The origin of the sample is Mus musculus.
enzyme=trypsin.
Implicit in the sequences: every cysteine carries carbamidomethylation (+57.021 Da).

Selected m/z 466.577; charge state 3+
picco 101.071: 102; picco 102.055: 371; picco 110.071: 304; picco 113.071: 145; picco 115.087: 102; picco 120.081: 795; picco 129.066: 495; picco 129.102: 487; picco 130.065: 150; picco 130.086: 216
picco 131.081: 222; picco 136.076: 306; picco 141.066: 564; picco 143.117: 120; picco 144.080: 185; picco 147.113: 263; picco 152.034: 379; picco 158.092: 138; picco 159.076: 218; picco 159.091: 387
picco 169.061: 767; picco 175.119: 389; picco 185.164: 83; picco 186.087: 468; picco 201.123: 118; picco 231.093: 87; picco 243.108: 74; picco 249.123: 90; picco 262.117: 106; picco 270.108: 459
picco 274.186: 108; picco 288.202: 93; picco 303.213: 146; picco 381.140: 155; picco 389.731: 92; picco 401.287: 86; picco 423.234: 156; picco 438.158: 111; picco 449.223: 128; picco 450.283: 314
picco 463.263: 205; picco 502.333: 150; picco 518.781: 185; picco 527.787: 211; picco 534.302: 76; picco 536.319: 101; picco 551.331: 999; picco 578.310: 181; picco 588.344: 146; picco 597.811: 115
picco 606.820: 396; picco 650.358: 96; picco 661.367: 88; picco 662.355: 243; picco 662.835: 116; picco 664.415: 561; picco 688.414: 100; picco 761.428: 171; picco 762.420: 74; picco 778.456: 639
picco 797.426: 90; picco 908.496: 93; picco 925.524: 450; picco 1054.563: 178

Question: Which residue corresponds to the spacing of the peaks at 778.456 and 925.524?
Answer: A residue mass of 147.068, that of phenylalanine (F), matches the observed gap of 147.068.

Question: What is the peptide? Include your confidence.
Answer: GQGTEFNLTFRK
Probability correct: 0.99

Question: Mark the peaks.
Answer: y4 551.331 | imm F 120.081 | b2-NH3 169.061 | y6 778.456 | internal-GT-H2O 141.066 | y5 664.415 | y1-H2O 129.102 | b2 186.087 | y7 925.524 | y10^2 606.820 | imm E 102.055 | y3 450.283 | y1 147.113 | internal-GT-CO 131.081 | internal-GT 159.076 | y1-NH3 130.086 | y8^2 527.787 | y7^2 463.263 | y8-H2O^2 518.781 | y9^2 578.310 | y8 1054.563 | y6-NH3 761.428 | y2 303.213 | a2 158.092 | y10-H2O^2 597.811 | internal-FN 262.117 | imm Q 101.071 | y7-NH3 908.496 | y6^2 389.731 | internal-TF 249.123 | y4-NH3 534.302 | b3 243.108

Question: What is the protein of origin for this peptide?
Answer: DnaJ heat shock protein family (Hsp40) member C13 (Dnajc13, D4AFX7), residues 63 to 74.